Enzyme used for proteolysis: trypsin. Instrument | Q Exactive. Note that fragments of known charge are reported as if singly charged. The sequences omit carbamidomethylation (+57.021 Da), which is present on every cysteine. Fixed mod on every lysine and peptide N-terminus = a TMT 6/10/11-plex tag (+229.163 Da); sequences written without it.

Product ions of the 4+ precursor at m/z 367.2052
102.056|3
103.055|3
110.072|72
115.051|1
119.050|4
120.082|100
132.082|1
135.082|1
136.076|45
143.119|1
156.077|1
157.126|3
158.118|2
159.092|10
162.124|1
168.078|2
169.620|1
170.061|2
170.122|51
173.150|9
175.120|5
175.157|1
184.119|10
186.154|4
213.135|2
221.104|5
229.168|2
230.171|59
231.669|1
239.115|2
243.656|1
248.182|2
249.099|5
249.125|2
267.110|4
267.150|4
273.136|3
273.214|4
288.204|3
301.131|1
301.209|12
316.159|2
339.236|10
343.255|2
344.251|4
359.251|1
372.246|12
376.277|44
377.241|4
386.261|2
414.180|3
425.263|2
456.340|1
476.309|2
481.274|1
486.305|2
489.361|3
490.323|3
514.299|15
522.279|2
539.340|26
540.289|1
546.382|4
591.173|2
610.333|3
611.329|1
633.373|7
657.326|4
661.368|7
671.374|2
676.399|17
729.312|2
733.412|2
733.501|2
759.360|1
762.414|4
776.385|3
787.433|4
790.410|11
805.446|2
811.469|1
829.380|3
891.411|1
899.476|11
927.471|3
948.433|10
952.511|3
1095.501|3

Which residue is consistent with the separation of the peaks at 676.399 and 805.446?
Between the peaks lies a gap of 129.047, matching glutamate (E), for which the residue mass is 129.043.

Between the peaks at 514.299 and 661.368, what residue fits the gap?
The observed gap, 147.069, agrees with the residue mass of phenylalanine (F), 147.068.

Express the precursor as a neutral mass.
The expression (m/z − 1.00728) × 4 evaluates to 1464.792 Da.

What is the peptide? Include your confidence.
HFFEHYK (99%)

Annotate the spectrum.
376.28 (y1 +K), 539.34 (y2 +Y), 676.40 (y3 +H), 805.45 (y4 +E), 952.51 (y5 +F), 184.12 (b1²⁺ +H), 514.30 (b2 +F), 661.37 (b3 +F), 790.41 (b4 +E), 927.47 (b5 +H), 359.25 (y1-NH3), 787.43 (y4-H2O), 339.24 (a1), 486.31 (a2), 633.37 (a3), 762.41 (a4), 899.48 (a5), 239.12 (int EH-CO), 249.10 (int EH-H2O), 267.11 (int EH), 273.14 (int HY-CO), 301.13 (int HY), 414.18 (int FEH), 102.06 (immonium E), 110.07 (immonium H), 120.08 (immonium F), 136.08 (immonium Y), 230.17 (intact tag)

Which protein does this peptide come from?
Inorganic pyrophosphatase (ppa, Q0KDM7), residues 137 to 143.